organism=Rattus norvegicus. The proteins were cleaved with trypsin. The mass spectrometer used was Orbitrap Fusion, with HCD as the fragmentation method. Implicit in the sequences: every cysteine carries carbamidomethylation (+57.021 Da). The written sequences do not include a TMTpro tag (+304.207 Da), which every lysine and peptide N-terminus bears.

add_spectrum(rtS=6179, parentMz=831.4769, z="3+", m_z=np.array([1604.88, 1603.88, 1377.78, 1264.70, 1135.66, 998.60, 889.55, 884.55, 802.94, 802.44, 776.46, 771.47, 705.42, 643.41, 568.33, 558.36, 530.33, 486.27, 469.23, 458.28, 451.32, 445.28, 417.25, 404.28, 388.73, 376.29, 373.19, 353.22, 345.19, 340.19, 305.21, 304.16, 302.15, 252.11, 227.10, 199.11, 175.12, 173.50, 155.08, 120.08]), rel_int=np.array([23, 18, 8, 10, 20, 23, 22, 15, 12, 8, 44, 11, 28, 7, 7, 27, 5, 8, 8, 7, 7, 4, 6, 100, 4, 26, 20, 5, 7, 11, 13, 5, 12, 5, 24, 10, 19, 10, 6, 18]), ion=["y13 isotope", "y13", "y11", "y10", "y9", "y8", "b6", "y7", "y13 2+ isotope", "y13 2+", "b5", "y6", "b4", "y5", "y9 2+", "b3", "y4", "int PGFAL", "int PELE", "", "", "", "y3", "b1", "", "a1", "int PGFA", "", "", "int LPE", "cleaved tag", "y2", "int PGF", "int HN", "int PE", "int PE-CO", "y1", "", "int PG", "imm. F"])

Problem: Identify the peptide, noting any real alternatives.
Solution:
1. VPGFALPELEHNLQLLIER: 0.99

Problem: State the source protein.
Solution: Tuftelin-interacting protein 11 (Tfip11, Q5U2Y6), residues 312 to 330.

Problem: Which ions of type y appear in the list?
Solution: y1, y2, y3, y4, y5, y6, y7, y8, y9, y10, y11 and y13.